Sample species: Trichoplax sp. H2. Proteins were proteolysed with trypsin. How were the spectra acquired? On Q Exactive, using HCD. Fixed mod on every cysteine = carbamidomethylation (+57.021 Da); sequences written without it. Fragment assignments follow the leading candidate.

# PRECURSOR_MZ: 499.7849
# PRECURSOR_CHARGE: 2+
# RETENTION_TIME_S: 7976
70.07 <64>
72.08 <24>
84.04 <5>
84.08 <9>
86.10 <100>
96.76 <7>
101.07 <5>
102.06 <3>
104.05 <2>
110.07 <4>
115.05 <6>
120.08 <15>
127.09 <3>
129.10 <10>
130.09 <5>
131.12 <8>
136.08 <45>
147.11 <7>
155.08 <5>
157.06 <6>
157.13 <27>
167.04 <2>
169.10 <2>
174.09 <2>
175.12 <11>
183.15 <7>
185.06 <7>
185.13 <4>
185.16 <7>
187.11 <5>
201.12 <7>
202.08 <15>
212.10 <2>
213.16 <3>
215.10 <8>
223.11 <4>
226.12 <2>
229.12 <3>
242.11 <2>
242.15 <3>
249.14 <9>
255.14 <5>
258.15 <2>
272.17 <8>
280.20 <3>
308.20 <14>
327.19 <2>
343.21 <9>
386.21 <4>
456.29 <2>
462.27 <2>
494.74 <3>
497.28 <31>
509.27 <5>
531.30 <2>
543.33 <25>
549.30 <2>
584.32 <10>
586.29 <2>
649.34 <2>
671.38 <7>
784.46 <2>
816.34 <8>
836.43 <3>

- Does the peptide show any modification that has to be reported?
  No, nothing to report.

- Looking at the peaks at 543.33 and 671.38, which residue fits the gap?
  Here the gap is 128.05, a match for glutamine (Q) with its residue mass of 128.06.

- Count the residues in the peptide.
  9 residues in total.

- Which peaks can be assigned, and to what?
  [(175.12, "y1"), (343.21, "y3"), (456.29, "y4"), (543.33, "y5"), (272.17, "y5 2+"), (671.38, "y6"), (784.46, "y7"), (215.10, "b2"), (327.19, "y6-H2O 2+"), (187.11, "a2"), (169.10, "internal-PA"), (201.12, "internal-SL"), (229.12, "internal-DL"), (242.15, "internal-LQ"), (70.07, "imm(P)"), (72.08, "imm(V)"), (84.04, "imm(Q-NH3)"), (86.10, "imm(L/I)"), (101.07, "imm(Q)")]

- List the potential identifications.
  1. VDLQSLPAR 0.95
2. VDLQSLAPR 0.05
The order of two neighbouring residues is in doubt.

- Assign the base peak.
  You are looking at imm(L/I) at m/z 86.10, which corresponds to the immonium ion of leucine or isoleucine.